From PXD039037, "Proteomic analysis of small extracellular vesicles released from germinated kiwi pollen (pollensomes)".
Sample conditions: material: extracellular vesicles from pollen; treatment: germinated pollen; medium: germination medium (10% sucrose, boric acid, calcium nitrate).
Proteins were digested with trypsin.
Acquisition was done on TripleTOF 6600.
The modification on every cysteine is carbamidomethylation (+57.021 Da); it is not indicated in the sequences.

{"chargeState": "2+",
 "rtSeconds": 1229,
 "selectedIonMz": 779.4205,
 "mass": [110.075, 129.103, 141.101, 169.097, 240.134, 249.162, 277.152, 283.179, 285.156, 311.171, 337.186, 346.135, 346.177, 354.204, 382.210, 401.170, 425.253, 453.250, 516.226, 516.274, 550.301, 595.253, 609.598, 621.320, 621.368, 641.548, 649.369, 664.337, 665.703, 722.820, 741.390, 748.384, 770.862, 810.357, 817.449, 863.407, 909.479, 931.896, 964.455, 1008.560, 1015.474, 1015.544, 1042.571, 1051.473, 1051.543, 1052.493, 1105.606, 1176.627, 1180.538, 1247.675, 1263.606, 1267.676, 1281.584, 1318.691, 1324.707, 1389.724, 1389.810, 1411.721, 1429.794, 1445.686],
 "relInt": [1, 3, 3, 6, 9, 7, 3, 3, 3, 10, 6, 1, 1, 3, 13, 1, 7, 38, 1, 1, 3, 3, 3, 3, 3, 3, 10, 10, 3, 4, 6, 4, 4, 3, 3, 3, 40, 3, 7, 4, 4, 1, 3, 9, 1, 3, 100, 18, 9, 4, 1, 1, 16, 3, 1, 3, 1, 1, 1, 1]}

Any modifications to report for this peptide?
No, nothing to report.

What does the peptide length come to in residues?
The peptide has 18 residues.

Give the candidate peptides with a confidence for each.
APAAAAPVPAPQPAGGSK, probable

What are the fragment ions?
129.103 (y1-H2O) | 141.101 (a2) | 169.097 (b2) | 240.134 (b3) | 283.179 (a4) | 285.156 (internal AAAA) | 311.171 (b4) | 382.210 (b5) | 425.253 (a6) | 453.250 (b6) | 516.274 (y6) | 550.301 (b7) | 621.368 (a8) | 649.369 (b8) | 741.390 (y8) | 817.449 (b10) | 909.479 (y10) | 1008.560 (y11) | 1042.571 (b12) | 1105.606 (y12) | 1176.627 (y13) | 1247.675 (y14) | 1267.676 (b15) | 1318.691 (y15) | 1324.707 (b16) | 1389.724 (y16) | 1411.721 (b17)

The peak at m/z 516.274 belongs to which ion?
Ion y6 is the peak at m/z 516.274: the last 6 residues (PAGGSK), charge 1+.

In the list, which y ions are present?
y6, y8, y10, y11, y12, y13, y14, y15 and y16.

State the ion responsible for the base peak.
m/z 1105.606 is labelled y12, which refers to the last 12 residues (PVPAPQPAGGSK), charge 1+.